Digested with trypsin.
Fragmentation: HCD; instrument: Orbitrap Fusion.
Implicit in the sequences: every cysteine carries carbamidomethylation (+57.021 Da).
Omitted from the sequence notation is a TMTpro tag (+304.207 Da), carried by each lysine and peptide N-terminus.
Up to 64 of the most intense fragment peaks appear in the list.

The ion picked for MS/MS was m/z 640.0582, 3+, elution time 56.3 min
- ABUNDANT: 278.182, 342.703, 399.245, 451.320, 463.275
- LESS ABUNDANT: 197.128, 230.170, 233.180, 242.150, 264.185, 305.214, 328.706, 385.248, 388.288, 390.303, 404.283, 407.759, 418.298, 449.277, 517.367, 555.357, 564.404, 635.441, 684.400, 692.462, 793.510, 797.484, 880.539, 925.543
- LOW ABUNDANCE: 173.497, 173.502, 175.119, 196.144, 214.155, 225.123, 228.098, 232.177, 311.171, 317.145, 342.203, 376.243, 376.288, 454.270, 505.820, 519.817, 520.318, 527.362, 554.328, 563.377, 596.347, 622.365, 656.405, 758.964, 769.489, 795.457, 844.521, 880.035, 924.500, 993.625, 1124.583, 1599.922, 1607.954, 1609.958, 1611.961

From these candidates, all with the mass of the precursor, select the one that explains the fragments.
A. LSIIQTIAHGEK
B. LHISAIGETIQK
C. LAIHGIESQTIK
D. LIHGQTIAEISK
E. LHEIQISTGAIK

E (LHEIQISTGAIK).

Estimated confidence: firm, 99%
Peak identities:
| m/z | ion |
|---|---|
| 451.320 | y1 +K |
| 564.404 | y2 +I |
| 635.441 | y3 +A |
| 692.462 | y4 +G |
| 793.510 | y5 +T |
| 880.539 | y6 +S |
| 993.625 | y7 +I |
| 418.298 | b1 +L |
| 555.357 | b2 +H |
| 278.182 | b2++ |
| 684.400 | b3 +E |
| 342.703 | b3++ |
| 797.484 | b4 +I |
| 399.245 | b4++ |
| 925.543 | b5 +Q |
| 463.275 | b5++ |
| 519.817 | b6++ +I |
| 454.270 | b5-H2O++ |
| 554.328 | b7-H2O++ |
| 390.303 | a1 |
| 527.362 | a2 |
| 656.405 | a3 |
| 769.489 | a4 |
| 214.155 | internal-IQ-CO |
| 242.150 | internal-IQ |
| 317.145 | internal-STGA |
| 305.214 | intact tag |
| 520.318 | b6++ isotope |